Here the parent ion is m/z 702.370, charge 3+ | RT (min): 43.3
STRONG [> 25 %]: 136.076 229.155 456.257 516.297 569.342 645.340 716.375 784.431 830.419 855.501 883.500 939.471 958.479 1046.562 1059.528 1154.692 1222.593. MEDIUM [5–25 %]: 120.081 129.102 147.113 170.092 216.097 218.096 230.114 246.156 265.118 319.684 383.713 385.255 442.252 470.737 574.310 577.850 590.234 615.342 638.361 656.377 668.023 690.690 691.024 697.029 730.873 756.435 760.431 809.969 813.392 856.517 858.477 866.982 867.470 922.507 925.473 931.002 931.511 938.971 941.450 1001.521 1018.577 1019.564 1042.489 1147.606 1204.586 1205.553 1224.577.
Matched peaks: b7 at 784.431, b8 at 883.500, y7 at 830.419, immonium Y at 136.076, y9 at 1059.528, y4 at 516.297, y6 at 716.375, y5 at 645.340, y8 at 958.479, b16²⁺ 13C at 939.471, b9 at 1046.562, b4 at 456.257, y2 at 229.155, y10 at 1222.593, a8 at 855.501, b5 at 569.342, b16²⁺ at 938.971, y3 at 385.255, y8-NH3 at 941.450, b6 at 656.377, b6-H2O at 638.361, b7-H2O²⁺ at 383.713, b6-H2O²⁺ at 319.684, internal-TQ at 230.114, y10-NH3 at 1205.553, b13²⁺ at 730.873, b10 at 1147.606, a7 at 756.435, y7-NH3 at 813.392, y8-H2O²⁺ at 470.737, b10²⁺ at 574.310, b8²⁺ at 442.252, internal-YT at 265.118, y10-H2O at 1204.586, internal-SQ at 216.097
ID: RIADISQVYTQNAEMRPL
Confidence in the match: good, 90%
Elemental formula: C90H149N27O29S
Calculated monoisotopic mass: 2104.0735 Da
Backbone bonds with an ion: 13 of 17
Organism: Homo sapiens
Measured neutral mass: 2104.088 Da
Order not shown by the fragments: R1-D4, P17-L18

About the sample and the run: Material from Homo sapiens was analysed. Fragmented using HCD.